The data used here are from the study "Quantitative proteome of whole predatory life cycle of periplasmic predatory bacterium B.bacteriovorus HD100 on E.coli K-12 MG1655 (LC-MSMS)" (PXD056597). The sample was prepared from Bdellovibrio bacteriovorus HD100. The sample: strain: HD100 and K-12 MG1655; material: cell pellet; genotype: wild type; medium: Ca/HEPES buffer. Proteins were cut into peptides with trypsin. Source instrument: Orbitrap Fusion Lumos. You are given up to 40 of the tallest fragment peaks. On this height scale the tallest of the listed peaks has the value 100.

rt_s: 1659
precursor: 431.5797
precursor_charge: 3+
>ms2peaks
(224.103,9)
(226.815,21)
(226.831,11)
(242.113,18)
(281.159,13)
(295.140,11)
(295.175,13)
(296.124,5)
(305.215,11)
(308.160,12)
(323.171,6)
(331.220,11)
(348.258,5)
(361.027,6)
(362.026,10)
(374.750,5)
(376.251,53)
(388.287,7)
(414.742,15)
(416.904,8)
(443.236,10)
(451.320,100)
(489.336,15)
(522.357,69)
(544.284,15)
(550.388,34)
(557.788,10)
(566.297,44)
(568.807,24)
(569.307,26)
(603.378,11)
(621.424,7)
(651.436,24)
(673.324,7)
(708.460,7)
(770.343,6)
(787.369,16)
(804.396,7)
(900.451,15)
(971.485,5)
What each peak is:
  331.220 y2 +RR
  281.159 y4^2+ +TE
  804.396 y6 +NE
  376.251 b1 +[TMTpro]-A
  489.336 b2 +I
  603.378 b3 +N
  443.236 y3-17
  544.284 y4-17
  673.324 y5-17
  787.369 y6-17
  900.451 y7-17
  348.258 a1
  305.215 tag ion
Candidate peptides:
1. [TMTpro]-AINETERR, probability 99%
Chemical formula: C47[13C]7H94N16[15N]2O18
Monoisotopic mass: 1291.7169 Da
Matched intensity: 27%
Neutral mass: 1291.717 Da